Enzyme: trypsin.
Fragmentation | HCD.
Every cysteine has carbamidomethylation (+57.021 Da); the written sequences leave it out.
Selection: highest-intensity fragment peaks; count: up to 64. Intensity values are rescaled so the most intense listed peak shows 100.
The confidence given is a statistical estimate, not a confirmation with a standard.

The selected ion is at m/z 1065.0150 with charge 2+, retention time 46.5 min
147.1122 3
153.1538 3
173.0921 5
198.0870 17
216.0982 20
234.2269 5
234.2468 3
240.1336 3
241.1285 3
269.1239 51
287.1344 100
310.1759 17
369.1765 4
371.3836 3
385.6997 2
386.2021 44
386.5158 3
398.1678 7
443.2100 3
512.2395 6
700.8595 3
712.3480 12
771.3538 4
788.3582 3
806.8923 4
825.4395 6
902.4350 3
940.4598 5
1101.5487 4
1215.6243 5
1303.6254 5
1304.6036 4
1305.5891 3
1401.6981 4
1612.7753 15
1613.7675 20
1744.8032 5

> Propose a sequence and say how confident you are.
(carb)-ATAVMPDGQFKDISLSDYK
Match confidence: 0.99
Runners-up: n/a

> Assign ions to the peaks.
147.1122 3 y1
153.1538 3 none
173.0921 5 internal-TA
198.0870 17 b2-H2O
216.0982 20 b2
234.2269 5 none
234.2468 3 none
240.1336 3 none
241.1285 3 none
269.1239 51 b3-H2O
287.1344 100 b3
310.1759 17 y2
369.1765 4 none
371.3836 3 none
385.6997 2 none
386.2021 44 b4
386.5158 3 none
398.1678 7 internal-PDGQ
443.2100 3 none
512.2395 6 y4
700.8595 3 y12^2+
712.3480 12 y6
771.3538 4 none
788.3582 3 none
806.8923 4 y14^2+
825.4395 6 y7
902.4350 3 none
940.4598 5 y8
1101.5487 4 none
1215.6243 5 y10
1303.6254 5 none
1304.6036 4 b12
1305.5891 3 none
1401.6981 4 none
1612.7753 15 y14
1613.7675 20 y14 M+1
1744.8032 5 none

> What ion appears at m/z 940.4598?
m/z 940.4598: y8, the last 8 residues (DISLSDYK), charge 1+.

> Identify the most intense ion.
m/z 287.1344 represents b3, namely the first 3 residues (ATA), charge 1+.

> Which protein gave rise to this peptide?
Peroxiredoxin-1 (PRDX1, Q06830), residues 17 to 35.